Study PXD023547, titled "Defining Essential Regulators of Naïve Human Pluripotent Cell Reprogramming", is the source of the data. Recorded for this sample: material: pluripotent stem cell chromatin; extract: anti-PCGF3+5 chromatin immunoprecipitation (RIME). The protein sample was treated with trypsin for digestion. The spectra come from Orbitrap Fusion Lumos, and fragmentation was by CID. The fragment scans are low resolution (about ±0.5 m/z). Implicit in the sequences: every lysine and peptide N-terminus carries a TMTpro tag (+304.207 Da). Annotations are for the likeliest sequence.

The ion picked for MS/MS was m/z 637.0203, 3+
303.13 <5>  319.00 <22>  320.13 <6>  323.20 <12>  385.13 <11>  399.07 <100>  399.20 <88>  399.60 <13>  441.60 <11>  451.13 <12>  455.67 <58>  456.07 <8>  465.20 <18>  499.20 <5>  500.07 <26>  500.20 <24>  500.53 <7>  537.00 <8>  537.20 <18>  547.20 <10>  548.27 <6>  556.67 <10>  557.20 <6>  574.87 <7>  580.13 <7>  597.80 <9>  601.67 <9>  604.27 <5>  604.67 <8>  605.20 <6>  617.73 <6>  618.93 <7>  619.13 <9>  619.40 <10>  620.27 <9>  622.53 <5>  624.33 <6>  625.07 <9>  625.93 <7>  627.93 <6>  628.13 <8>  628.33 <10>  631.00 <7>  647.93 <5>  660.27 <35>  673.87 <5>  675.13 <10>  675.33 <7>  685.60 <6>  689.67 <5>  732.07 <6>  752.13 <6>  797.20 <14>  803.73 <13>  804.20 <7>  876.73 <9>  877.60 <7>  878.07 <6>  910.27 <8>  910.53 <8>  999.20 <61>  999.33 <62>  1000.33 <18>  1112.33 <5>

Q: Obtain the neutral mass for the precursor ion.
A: 1908.039 Da, calculated as (m/z − 1.00728) × 3.

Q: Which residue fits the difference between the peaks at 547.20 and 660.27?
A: Gap 113.07: leucine or isoleucine (L/I), residue mass 113.08.

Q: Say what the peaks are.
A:
303.13  y2
399.07  b4++
455.67  b5++
500.07  y8++
547.20  b2
556.67  y9++
617.73  b8++
625.07  y10++
660.27  b3
675.13  y5
797.20  b4
803.73  b11++
910.53  b5
999.33  y8
1000.33  y8 13C
1112.33  y9

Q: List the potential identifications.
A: EILHLPNLNEEQR (0.99)

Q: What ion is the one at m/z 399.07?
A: The signal at m/z 399.07 is annotated b4++: the first 4 residues (EILH), charge 2+.

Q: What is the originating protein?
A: Immunoglobulin G-binding protein A (spa, P38507, Staphylococcus aureus), residues 226 to 238.